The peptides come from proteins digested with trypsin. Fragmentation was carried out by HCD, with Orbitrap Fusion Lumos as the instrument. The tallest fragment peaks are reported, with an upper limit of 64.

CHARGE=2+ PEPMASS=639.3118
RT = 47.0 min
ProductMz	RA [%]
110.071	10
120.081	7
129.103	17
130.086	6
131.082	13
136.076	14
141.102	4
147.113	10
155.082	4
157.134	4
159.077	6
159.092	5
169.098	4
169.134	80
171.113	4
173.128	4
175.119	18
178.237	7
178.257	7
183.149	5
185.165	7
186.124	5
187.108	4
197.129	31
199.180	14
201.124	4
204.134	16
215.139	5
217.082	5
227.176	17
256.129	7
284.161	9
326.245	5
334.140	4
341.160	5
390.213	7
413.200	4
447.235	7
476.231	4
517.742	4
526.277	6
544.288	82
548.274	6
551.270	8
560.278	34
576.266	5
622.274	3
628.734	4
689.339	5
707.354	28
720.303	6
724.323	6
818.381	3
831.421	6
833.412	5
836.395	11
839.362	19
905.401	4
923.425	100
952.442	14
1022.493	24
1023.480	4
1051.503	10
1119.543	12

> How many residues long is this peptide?
A total of 12 residues.

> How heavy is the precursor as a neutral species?
The expression (m/z − 1.00728) × 2 evaluates to 1276.609 Da.

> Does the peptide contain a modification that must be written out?
Modifications to report: none.

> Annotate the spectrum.
ion	m/z
y1 +K	147.113
y2 +G	204.134
y3 +W	390.213
y4 +G	447.235
y5 +P	544.288
y6 +Y	707.354
y7 +E	836.395
y8 +S	923.425
y9 +V	1022.493
y10 +P	1119.543
y10²⁺	560.278
b2 +SA	159.077
b3 +P	256.129
y1-H2O	129.103
y1-NH3	130.086
y2-H2O	186.124
y2-NH3	187.108
y7-H2O	818.381
y10-H2O²⁺	551.270
a2	131.082
AP-CO internal	141.102
PG internal	155.082
AP internal	169.098
PV-CO internal	169.134
PV internal	197.129
SE internal	217.082
PVS internal	284.161
PGW internal	341.160
PVSE internal	413.200
PVSEY internal	576.266
imm Y	136.076
imm W	159.092

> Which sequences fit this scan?
SAPVSEYPGWGK (prob. 99%)

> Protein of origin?
Corrinoid/iron-sulfur protein small subunit (acsD, Q07341), residues 264 to 275.